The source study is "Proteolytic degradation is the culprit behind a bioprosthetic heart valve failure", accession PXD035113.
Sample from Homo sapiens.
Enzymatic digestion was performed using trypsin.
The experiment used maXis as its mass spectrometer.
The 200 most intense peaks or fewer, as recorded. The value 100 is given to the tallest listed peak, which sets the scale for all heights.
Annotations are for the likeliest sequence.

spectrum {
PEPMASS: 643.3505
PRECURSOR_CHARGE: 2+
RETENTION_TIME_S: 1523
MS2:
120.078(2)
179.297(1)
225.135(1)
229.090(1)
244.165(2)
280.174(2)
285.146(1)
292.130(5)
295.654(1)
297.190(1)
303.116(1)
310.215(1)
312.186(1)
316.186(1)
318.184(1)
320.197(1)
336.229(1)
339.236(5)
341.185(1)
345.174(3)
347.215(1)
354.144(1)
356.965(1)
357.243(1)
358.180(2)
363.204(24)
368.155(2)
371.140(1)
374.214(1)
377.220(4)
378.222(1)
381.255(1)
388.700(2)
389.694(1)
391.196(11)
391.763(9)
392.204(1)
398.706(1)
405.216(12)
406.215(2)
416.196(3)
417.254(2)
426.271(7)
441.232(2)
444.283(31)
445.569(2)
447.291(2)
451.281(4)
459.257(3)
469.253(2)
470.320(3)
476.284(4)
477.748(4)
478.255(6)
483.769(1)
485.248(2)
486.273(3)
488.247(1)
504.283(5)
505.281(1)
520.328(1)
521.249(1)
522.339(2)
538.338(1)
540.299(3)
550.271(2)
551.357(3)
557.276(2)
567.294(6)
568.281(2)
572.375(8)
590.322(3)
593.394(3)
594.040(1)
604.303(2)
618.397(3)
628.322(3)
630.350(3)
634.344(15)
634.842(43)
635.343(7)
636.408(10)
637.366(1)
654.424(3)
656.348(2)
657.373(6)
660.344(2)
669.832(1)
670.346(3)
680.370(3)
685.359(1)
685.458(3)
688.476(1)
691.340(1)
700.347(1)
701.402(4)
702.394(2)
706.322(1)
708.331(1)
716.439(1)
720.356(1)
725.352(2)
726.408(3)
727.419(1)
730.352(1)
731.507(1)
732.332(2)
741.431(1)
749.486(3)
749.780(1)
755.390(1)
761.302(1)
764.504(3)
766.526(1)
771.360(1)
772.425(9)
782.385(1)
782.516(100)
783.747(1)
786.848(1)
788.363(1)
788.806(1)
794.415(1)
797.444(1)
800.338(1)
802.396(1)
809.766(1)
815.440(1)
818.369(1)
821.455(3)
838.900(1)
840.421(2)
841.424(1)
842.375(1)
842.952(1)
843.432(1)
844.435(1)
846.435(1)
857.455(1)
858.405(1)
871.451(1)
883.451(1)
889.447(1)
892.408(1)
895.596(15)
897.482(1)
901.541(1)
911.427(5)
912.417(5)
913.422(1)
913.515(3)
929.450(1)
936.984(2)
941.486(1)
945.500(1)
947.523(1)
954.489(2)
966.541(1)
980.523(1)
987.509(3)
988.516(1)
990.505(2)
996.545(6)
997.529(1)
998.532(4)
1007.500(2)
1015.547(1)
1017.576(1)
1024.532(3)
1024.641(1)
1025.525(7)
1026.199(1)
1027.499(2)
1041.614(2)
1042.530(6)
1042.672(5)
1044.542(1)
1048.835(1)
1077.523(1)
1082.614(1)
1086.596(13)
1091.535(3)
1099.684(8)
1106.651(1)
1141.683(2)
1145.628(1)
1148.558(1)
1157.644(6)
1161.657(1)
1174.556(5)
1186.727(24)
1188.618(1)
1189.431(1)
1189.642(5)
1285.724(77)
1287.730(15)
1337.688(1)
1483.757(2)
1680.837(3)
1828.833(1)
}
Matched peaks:
634.842,precursor-NH3^2
634.344,precursor-H2O^2
1086.596,y_10
772.425,y_7
1025.525,b_10-NH3
635.343,precursor-NH3^2+i
1157.644,y_11
1042.530,b_10
567.294,b_6-H2O
911.427,b_9-H2O
912.417,b_9-NH3
339.236,y_3-H2O
998.532,y_9-NH3
701.402,y_6
416.196,int AAC(cam)L
1024.532,b_10-H2O
368.155,b_4-H2O
244.165,y_2
656.348,b_7
568.281,b_6-NH3
1015.547,y_9
997.529,y_9-H2O
929.450,b_9
357.243,y_3
913.422,b_9-NH3+i
Assignment: QAADKAAC(cam)LLPK
Confidence: uncertain, 55%
Alternative assignments: n/a